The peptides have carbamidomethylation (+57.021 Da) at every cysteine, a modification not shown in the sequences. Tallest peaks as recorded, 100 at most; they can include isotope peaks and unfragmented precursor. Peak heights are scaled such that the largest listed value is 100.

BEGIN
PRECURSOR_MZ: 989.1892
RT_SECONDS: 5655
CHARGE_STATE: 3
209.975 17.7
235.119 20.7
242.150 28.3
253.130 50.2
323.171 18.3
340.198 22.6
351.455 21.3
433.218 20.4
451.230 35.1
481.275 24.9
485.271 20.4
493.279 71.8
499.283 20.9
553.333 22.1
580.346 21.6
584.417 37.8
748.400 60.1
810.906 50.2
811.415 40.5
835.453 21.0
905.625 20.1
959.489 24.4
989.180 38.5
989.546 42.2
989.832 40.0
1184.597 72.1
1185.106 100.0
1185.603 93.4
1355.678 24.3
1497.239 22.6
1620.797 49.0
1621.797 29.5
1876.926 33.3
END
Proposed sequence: GLAVSGLPPQK(ac)PSAPPAPELNNSLHPTPH
Probability: 90%
Modified residues: acetylation on K11
Chemical formula: C133H209N37O40
Theoretical neutral mass: 2964.5458 Da
Bond coverage: 7 of 28
Protein: Histone-lysine N-methyltransferase 2D (KMT2D, O14686)
Residues: 2923-2951
Measured neutral mass: 2964.546 Da
Residues whose order the peaks leave open: G1-A3, V4-G6, P8-A14, P15-A17, P18-H25, P26-T27, P28-H29
Peak annotations: 235.119: y2-H2O+ | 242.150: b3+ | 253.130: y2+ | 323.171: internal PPQ | 433.218: y4-H2O+ | 451.230: y4+ | 485.271: b6+ | 493.279: internal PPQK(ac) | 580.346: b7-H2O+ | 810.906: y15++ | 811.415: y15++ iso1 | 1184.597: y22++ | 1185.106: y22++ iso1 | 1185.603: y22++ iso2 | 1355.678: y12+ | 1620.797: y15+ | 1621.797: y15+ iso1

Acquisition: The biological material was derived from Homo sapiens. Sample conditions: strain: HepG2; material: cells; health: hepatoblastoma; genotype: wild type; extract: lysine acetylation peptide enrichment (pan anti-Kac). The sample was digested using trypsin. Spectra were recorded on Q Exactive HF using HCD fragmentation.